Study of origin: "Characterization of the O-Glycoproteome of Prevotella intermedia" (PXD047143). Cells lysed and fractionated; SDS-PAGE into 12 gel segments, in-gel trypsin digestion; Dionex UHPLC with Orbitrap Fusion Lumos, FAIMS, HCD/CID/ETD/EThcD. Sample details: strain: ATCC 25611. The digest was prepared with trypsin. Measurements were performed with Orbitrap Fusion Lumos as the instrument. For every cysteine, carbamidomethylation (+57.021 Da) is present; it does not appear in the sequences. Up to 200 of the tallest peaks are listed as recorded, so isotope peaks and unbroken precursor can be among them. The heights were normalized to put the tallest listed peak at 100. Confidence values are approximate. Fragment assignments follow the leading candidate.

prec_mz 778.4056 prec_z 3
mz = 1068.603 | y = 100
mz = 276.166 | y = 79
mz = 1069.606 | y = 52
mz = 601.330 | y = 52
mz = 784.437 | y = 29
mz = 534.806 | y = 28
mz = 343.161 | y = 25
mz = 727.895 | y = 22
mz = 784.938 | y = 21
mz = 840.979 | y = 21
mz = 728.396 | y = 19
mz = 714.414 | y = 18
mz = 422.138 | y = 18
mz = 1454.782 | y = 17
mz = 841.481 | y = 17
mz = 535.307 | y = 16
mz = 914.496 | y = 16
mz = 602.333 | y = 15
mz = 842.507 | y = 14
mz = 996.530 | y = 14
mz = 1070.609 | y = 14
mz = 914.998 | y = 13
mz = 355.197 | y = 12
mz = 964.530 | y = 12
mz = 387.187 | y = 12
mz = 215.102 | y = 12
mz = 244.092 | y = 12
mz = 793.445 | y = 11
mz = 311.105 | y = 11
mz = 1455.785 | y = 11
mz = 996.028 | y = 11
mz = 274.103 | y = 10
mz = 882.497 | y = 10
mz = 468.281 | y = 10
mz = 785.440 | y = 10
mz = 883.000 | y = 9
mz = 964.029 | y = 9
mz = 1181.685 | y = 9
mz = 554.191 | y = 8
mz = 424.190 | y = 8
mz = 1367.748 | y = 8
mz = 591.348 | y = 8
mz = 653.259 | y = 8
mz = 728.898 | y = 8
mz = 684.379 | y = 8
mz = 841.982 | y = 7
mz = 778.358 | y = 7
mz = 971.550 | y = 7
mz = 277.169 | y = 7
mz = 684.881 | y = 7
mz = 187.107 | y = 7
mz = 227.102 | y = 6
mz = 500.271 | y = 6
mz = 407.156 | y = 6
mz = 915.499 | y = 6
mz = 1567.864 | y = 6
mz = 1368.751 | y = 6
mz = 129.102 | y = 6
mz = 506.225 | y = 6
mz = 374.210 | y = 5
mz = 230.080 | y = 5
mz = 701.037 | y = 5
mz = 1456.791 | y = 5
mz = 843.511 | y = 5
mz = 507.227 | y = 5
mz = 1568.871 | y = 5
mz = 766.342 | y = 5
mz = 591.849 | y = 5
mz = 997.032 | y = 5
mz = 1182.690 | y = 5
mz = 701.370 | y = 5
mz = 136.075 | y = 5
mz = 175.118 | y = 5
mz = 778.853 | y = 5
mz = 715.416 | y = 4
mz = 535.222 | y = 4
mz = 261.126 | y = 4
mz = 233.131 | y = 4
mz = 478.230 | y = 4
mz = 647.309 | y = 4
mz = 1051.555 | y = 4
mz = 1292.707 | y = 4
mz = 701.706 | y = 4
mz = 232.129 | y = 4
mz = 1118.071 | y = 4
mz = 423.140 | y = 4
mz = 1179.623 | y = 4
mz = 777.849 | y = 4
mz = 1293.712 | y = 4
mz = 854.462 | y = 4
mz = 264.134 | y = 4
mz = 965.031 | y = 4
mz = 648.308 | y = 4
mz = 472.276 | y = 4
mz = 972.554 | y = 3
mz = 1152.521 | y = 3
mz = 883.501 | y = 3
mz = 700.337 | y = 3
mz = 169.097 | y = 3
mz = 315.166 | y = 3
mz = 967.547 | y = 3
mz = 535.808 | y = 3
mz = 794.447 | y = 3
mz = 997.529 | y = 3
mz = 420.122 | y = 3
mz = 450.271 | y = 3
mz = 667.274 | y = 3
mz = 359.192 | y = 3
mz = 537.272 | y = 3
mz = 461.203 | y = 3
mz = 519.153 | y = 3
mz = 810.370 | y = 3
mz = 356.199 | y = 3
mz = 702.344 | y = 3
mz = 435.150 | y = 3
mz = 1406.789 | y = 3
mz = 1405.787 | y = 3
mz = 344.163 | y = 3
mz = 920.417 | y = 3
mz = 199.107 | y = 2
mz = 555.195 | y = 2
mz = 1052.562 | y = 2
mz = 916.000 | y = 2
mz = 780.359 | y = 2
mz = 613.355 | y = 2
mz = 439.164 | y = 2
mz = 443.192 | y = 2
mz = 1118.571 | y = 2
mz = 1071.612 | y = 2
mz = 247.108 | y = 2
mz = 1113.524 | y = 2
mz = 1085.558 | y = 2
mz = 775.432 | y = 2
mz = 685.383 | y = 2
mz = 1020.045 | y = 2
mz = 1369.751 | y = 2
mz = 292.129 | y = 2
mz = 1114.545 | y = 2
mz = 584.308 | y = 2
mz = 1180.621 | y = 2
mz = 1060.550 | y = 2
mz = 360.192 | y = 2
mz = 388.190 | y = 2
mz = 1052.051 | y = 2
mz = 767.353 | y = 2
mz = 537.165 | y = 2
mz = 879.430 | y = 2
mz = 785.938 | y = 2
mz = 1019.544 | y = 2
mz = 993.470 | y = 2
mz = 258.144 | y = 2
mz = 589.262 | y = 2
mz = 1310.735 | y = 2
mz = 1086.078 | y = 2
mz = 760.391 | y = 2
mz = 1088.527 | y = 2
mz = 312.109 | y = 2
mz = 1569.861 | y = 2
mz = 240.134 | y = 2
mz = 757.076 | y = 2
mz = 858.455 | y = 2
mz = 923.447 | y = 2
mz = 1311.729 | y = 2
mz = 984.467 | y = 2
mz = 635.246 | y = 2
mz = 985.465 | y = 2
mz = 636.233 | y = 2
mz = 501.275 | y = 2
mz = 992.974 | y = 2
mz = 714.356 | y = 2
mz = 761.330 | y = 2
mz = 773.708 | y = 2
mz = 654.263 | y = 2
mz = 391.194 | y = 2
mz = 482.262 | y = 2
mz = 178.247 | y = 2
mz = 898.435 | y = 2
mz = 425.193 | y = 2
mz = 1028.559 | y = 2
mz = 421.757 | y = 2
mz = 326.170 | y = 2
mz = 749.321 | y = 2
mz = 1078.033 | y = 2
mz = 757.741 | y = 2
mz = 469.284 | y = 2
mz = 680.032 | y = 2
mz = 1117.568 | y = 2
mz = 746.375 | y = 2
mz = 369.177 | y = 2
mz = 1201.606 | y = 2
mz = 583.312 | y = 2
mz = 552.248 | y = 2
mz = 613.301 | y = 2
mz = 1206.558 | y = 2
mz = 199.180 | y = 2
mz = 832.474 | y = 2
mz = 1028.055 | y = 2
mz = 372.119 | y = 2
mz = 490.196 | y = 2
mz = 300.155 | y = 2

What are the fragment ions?
immonium Y: 136.075
y1: 175.118
a2: 187.107
internal-PE-CO: 199.107
b2: 215.102
internal-PE: 227.102
internal-M[Oxidation]I-CO: 233.131
internal-EK-H2O: 240.134
internal-DQ: 244.092
internal-EK: 258.144
internal-M[Oxidation]I: 261.126
internal-QY-CO: 264.134
internal-SGE: 274.103
y2: 276.166
y2 isotope: 277.169
internal-QY: 292.129
internal-GEI: 300.155
internal-YM[Oxidation]: 311.105
internal-YM[Oxidation] isotope: 312.109
a3: 315.166
internal-PLD: 326.170
b3: 343.161
b3 isotope: 344.163
internal-PEK: 355.197
internal-PEK isotope: 356.199
internal-M[Oxidation]IL: 374.210
internal-LSGE: 387.187
internal-LSGE isotope: 388.190
y3: 391.194
internal-DQY: 407.156
y7++: 421.757
internal-YM[Oxidation]I: 424.190
internal-YM[Oxidation]I isotope: 425.193
internal-QYM[Oxidation]: 439.164
internal-IPEK: 468.281
internal-IPEK isotope: 469.284
a4: 478.230
b4: 506.225
y9++: 534.806
y9++ isotope: 535.307
y9++ 2nd isotope: 535.808
internal-YM[Oxidation]IL: 537.272
internal-QYM[Oxidation]I: 552.248
internal-DQYM[Oxidation]: 554.191
internal-DQYM[Oxidation] isotope: 555.195
y5-NH3: 584.308
b5-CH4SO: 589.262
y10++: 591.348
y10++ isotope: 591.849
y5: 601.330
y5 isotope: 602.333
b5-H2O: 635.246
b5-NH3: 636.233
b5: 653.259
b5 isotope: 654.263
y12++: 684.379
y12++ isotope: 684.881
y12++ 2nd isotope: 685.383
b6-CH4SO: 702.344
y6: 714.414
y6 isotope: 715.416
y13++: 727.895
y13++ isotope: 728.396
y13++ 2nd isotope: 728.898
b6-NH3: 749.321
precursor-CH4SO+++: 757.076
b6: 766.342
y14-H2O++: 775.432
y14++: 784.437
y14++ isotope: 784.938
y14++ 2nd isotope: 785.440
y14++ 3rd isotope: 785.938
y15-NH3++: 832.474
y15++: 840.979
y15++ isotope: 841.481
y15++ 2nd isotope: 841.982
y7: 842.507
y7 isotope: 843.511
b7: 879.430
y16-CH4SO++: 882.497
y16-CH4SO++ isotope: 883.000
y16-CH4SO++ 2nd isotope: 883.501
y16++: 914.496
y16++ isotope: 914.998
y16++ 2nd isotope: 915.499
y16++ 3rd isotope: 916.000
y17-CH4SO++: 964.029
y17-CH4SO++ isotope: 964.530
y17-CH4SO++ 2nd isotope: 965.031
y8: 971.550
y8 isotope: 972.554
y17++: 996.028
y17++ isotope: 996.530
y17++ 2nd isotope: 997.032
y17++ 3rd isotope: 997.529
y9: 1068.603
y9 isotope: 1069.606
y9 2nd isotope: 1070.609
y9 3rd isotope: 1071.612
b10-CH4SO: 1088.527
y19++: 1117.568
y19++ isotope: 1118.071
y19++ 2nd isotope: 1118.571
b10: 1152.521
y10: 1181.685
y10 isotope: 1182.690
b11-CH4SO: 1201.606
y11: 1310.735
y11 isotope: 1311.729
y12: 1367.748
y12 isotope: 1368.751
y12 2nd isotope: 1369.751
y13: 1454.782
y13 isotope: 1455.785
y13 2nd isotope: 1456.791
y14: 1567.864
y14 isotope: 1568.871
y14 2nd isotope: 1569.861

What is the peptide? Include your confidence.
1. VDQYM[Oxidation]ILSGEIPEKLPLDTR: secure

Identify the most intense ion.
The ion y9 accounts for m/z 1068.603: the last 9 residues (PEKLPLDTR), charge 1+.